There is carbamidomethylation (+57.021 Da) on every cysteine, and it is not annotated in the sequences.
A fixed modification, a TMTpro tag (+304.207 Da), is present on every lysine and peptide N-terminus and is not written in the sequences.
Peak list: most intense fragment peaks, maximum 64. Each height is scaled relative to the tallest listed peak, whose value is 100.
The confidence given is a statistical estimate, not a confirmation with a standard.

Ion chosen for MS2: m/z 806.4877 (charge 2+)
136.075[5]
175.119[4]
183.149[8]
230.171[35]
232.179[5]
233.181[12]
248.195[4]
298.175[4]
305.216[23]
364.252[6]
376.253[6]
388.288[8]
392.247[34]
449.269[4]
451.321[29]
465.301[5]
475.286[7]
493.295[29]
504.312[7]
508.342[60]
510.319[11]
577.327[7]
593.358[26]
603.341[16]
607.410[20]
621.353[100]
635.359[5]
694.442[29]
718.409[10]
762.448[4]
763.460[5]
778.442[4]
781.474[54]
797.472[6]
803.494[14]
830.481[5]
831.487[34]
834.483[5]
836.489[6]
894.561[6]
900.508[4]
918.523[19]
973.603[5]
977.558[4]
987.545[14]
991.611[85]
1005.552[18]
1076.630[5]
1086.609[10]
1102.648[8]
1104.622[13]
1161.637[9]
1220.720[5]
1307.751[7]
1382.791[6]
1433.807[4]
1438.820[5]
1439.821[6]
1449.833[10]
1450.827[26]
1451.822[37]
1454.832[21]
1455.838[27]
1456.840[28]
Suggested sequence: STQPISSVGK [very likely]
Modified residues: only the fixed ones
Formula: C58[13C]14H124N14[15N]4O22
Monoisotopic mass: 1610.9489 Da
Share of listed intensity explained: 69%
Backbone bonds with an ion: 9 of 9
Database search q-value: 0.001
Protein match: E3 ubiquitin-protein ligase RBBP6 (RBBP6, Q7Z6E9)
Position in protein: 1335-1344
Species: Homo sapiens
Stretches of unproven order: none
Assignments:
- 621.353: b(3)
- 991.611: y(7)
- 508.342: y(2)
- 781.474: y(5)
- 392.247: b(1)
- 831.487: b(5)
- 451.321: y(1)
- 694.442: y(4)
- 493.295: b(2)
- 593.358: a(3)
- 305.216: intact tag
- 607.410: y(3)
- 918.523: b(6)
- 1005.552: b(7)
- 603.341: b(3)-H2O
- 803.494: a(5)
- 987.545: b(7)-H2O
- 1104.622: b(8)
- 1086.609: b(8)-H2O
- 718.409: b(4)
- 1161.637: b(9)
- 1102.648: y(8)-NH3
- 475.286: b(2)-H2O
- 797.472: prec-H2O 2+
- 364.252: a(1)
- 894.561: y(6)
- 763.460: y(5)-H2O
- 1076.630: a(8)
- 1220.720: y(9)
- 973.603: y(7)-H2O
- 465.301: a(2)
- 977.558: a(7)
- 298.175: internal PIS
- 900.508: b(6)-H2O

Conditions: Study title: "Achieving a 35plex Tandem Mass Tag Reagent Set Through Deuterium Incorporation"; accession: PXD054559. The sample material stems from Homo sapiens. Proteins were cut into peptides with trypsin. Fragment ions were generated by HCD.